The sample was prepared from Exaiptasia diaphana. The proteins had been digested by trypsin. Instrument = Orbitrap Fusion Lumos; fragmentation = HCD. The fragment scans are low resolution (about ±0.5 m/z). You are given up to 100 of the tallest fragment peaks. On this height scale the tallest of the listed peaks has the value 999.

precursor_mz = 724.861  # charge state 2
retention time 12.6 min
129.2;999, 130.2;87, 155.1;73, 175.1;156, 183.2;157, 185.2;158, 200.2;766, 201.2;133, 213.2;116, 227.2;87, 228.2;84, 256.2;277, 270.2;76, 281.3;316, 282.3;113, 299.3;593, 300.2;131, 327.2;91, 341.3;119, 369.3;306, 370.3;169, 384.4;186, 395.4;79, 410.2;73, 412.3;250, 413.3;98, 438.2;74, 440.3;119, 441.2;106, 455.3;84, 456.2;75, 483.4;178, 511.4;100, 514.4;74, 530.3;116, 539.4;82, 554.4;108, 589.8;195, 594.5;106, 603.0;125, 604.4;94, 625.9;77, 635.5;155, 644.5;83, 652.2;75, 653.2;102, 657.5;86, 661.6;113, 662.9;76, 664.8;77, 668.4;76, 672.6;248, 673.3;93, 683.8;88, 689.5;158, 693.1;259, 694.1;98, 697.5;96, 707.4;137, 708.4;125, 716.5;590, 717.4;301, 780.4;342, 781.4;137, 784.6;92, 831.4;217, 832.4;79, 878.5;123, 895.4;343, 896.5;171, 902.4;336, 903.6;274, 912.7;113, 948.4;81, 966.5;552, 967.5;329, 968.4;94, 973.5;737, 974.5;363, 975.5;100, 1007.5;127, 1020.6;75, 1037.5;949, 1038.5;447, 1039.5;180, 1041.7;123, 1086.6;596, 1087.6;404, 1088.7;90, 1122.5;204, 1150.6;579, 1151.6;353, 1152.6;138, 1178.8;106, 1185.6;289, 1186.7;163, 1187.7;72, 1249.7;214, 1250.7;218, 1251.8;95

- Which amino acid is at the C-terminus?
  R = arginine.

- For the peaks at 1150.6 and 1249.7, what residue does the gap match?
  gap=99.1; residue=valine (V); residue mass=99.1

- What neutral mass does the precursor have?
  Applying (m/z − 1.00728) × 2 yields 1447.707 Da.

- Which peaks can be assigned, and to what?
  y1 175.1 | b2-NH3 183.2 | b2 200.2 | b3-H2O 281.3 | b3 299.3 | a4 384.4 | b4-NH3 395.4 | b4 412.3 | b4 isotope 413.3 | a5 455.3 | b5 483.4 | b6 554.4 | y13++ 689.5 | y7 780.4 | y7 isotope 781.4 | y8 895.4 | y8 isotope 896.5 | y9-H2O 948.4 | y9 966.5 | y9 isotope 967.5 | y10-NH3 1020.6 | y10 1037.5 | y10 isotope 1038.5 | y11 1150.6 | y11 isotope 1151.6 | b12 1187.7 | y12 1249.7

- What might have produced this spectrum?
  AKVIAADGEM(+15.99)NASR (prob. 99%)